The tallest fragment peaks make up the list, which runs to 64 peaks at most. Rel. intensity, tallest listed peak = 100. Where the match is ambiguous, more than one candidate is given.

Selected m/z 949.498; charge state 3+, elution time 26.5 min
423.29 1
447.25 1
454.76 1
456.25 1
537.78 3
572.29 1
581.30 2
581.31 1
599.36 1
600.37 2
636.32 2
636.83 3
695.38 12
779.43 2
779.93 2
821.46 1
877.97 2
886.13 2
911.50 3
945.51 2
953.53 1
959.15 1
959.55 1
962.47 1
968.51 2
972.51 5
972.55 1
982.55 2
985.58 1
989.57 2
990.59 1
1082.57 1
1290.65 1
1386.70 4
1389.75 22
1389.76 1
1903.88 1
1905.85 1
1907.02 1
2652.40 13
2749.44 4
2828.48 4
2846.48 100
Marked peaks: 821.46 is y7, 1082.57 is y10 +SSS, 1389.75 is y13 +PPL, 695.38 is y13^2, 779.43 is y15^2 +PA, 968.51 is y18^2 +YSQ, 2652.40 is y25, 2749.44 is y26 +P, 599.36 is b6, 911.50 is b9 +PSQ, 1386.70 is b13, 877.97 is y17-H2O^2, 2846.48 is p, 779.93 is y15^2 13C
Peptide: PPPPPLPSQYSQPAPPLSSSSLHIHSK - 0.90
Formula: C130H200N34O38; Theoretical neutral mass: 2845.4763 Da; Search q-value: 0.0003; Protein: Tight junction protein 1 (Tjp1, P39447); Protein positions: 1424-1450; Taxon: Mus musculus; Precursor neutral mass: 2845.472 Da; Peptide ends: one end was not made by the enzyme

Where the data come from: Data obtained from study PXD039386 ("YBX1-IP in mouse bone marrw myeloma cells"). The sample analysed here came from Mus musculus. Cell lysis, YBX1 immunoprecipitation, SDS-PAGE, in-gel reduction (DTT), alkylation (iodoacetamide) and trypsin digestion, peptide extraction with acetonitrile/formic acid; LC-MS/MS on Q Exactive HF. Recorded for this sample: material: bone marrow myeloma cells; treatment: immunoprecipitation with anti-YBX1 antibody; extract: YBX1 immunoprecipitate, in-gel trypsin digest. The enzyme used for digestion was trypsin. How were the spectra acquired? On Q Exactive HF, using CID.